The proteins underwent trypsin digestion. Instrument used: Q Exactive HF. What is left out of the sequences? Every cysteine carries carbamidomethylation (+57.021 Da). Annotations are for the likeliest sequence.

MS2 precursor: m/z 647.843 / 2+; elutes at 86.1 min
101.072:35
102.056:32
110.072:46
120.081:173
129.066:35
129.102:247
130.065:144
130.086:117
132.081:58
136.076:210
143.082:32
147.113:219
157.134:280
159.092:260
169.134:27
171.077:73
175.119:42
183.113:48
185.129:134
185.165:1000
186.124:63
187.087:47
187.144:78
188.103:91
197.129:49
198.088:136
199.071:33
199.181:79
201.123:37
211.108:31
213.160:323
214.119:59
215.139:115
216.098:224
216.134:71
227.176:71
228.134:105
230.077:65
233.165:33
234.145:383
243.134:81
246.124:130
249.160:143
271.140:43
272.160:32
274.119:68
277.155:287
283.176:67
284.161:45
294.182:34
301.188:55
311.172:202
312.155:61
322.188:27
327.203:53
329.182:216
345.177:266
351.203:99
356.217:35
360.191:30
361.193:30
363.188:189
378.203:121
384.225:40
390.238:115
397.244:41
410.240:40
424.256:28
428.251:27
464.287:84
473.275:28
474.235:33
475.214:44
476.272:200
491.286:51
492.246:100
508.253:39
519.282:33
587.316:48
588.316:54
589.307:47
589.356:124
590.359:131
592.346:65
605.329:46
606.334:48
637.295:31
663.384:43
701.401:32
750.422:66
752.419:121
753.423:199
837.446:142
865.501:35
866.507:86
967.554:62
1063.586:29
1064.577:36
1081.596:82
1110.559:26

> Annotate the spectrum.
y1 +K (147.113), y2 +F (294.182), y3 +G (351.203), y4 +L (464.287), y6 +GA (592.346), y7 +A (663.384), y8 +S (750.422), y9 +S (837.446), y11 +SW (1110.559), b2 +AL (185.129), b3 +S (272.160), y1-H2O (129.102), y1-NH3 (130.086), y2-NH3 (277.155), a2 (157.134), internal SAG-H2O (198.088), internal SAG (216.098), internal LSWS (474.235), imm F (120.081), imm W (159.092)

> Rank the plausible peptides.
* ALSWSSAGALGFK: firm

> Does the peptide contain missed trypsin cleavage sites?
There are none.

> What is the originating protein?
Small ribosomal subunit protein uS11 (rpsK, P66356), residues 41 to 53.